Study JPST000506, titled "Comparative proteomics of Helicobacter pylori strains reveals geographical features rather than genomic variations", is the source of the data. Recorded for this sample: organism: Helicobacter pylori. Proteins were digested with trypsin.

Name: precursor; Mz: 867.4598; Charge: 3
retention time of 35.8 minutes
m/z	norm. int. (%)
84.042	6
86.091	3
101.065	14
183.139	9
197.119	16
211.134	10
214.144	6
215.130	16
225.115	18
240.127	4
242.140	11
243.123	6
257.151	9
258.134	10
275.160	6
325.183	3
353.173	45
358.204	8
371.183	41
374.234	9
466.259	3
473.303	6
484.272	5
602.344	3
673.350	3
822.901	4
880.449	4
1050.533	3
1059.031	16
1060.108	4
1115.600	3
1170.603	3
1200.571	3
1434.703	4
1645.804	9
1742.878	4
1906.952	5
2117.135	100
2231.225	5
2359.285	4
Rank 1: ELQIPLFSVEAIRENMQEVVQK - probable, 90%
Mods: none
Theoretical neutral mass: 2599.3680 Da
Precursor error: -4.0 ppm
Explained intensity: 35%
Backbone bonds with an ion: 7 of 21
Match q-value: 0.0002
Precursor neutral mass: 2599.358 Da
Order not fixed by the main ion series: E1-Q3, P5-L6, S8-Q17, V20-K22
Matched peaks:
374.234 → y3+
473.303 → y4+
602.344 → y5+
880.449 → y15++
1906.952 → y16+
1059.031 → y18++
1115.600 → y19++
371.183 → b3+
484.272 → b4+
1742.878 → y15-NH3+
1050.533 → y18-NH3++
1170.603 → y20-H2O++
353.173 → b3-H2O+
466.259 → b4-H2O+
673.350 → int PLFSVE